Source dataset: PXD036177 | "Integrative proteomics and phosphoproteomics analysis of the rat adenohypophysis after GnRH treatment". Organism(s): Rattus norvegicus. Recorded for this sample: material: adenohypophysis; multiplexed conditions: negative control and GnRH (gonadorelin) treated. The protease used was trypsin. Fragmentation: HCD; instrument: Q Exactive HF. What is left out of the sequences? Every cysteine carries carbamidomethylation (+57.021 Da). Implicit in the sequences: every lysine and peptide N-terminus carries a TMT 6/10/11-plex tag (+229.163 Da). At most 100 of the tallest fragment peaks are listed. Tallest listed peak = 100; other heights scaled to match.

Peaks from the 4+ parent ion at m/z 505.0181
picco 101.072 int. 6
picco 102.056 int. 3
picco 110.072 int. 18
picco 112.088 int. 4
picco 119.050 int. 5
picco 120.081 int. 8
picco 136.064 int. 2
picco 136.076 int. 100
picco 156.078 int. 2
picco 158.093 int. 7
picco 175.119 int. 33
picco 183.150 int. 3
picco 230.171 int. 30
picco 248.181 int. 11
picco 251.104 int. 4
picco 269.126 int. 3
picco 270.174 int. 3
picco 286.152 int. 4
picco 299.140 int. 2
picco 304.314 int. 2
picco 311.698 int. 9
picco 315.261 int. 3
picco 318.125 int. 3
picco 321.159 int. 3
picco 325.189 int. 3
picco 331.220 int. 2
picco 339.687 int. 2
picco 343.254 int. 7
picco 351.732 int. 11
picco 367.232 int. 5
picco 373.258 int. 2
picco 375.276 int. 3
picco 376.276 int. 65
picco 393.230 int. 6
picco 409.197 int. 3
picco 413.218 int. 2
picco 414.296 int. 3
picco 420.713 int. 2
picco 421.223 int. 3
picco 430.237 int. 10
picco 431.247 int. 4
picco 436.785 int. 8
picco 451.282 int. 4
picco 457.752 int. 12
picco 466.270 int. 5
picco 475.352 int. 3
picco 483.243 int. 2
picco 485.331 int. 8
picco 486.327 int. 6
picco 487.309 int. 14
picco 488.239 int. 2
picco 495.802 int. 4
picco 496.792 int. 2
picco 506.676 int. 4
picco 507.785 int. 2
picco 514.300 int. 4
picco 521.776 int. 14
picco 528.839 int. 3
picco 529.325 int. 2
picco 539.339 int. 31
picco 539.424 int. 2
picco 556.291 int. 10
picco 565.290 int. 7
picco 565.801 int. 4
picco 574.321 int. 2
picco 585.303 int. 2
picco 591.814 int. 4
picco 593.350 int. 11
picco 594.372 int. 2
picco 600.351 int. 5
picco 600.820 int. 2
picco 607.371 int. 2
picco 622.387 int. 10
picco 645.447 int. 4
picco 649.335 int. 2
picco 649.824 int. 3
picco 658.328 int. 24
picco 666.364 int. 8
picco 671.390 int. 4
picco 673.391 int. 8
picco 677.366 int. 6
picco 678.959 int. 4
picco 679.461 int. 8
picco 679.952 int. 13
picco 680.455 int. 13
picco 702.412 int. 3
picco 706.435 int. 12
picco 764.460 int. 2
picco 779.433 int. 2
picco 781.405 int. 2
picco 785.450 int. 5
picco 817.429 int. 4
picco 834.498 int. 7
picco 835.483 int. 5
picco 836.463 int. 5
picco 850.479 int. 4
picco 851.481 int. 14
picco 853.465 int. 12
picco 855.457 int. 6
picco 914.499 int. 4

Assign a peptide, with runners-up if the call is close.
AIAHYEQSADYYK (0.98)

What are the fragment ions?
376.276 -> y1 | 539.339 -> y2 | 270.174 -> y2(2+) | 702.412 -> y3 | 817.429 -> y4 | 414.296 -> b2 | 485.331 -> b3 | 622.387 -> b4 | 311.698 -> b4(2+) | 785.450 -> b5 | 393.230 -> b5(2+) | 914.499 -> b6 | 457.752 -> b6(2+) | 521.776 -> b7(2+) | 565.290 -> b8(2+) | 600.820 -> b9(2+) | 658.328 -> b10(2+) | 556.291 -> b8-H2O(2+) | 591.814 -> b9-H2O(2+) | 649.335 -> b10-H2O(2+) | 649.824 -> b10-NH3(2+) | 101.072 -> imm Q | 102.056 -> imm E | 110.072 -> imm H | 136.076 -> imm Y | 230.171 -> cleaved tag

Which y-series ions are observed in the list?
y1, y2, y3 and y4.

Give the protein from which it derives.
Alpha-soluble NSF attachment protein (Napa, P54921), residues 141 to 153; the same sequence is also encoded elsewhere (other genes: 1).